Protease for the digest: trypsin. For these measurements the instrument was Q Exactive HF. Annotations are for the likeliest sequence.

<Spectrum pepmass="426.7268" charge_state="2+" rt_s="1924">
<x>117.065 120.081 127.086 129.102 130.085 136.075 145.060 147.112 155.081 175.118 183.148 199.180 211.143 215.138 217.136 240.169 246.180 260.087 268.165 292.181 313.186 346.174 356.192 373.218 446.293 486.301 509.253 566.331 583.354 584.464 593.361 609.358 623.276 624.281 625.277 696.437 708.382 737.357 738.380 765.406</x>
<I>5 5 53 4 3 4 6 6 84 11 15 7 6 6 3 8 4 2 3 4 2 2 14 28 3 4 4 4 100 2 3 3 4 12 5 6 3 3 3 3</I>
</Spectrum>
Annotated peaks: y1 = 147.112, y2 = 246.180, y4 = 446.293, y5 = 593.361, y6 = 708.382, y7 = 765.406, b2 = 145.060, b3 = 260.087, y1-H2O = 129.102, y1-NH3 = 130.085, y4-NH3++ = 215.138, a2 = 117.065, imm F = 120.081
Likeliest peptide: SGDFSLVK (0.90)
PTMs: none | Elemental formula: C38H61N9O13 | Error: +0.2 ppm | Share of listed intensity explained: 12% | Neutral mass: 851.439 Da | Stretches of unproven order: S5-L6
Another precursor seems to contribute: GPIPLPTR, charge 2, m/z 425.76; its peaks: b2 = 155.081, y1 = 175.118, b3 = 268.165, y3 = 373.218, y4 = 486.301, y5 = 583.354, y6 = 696.437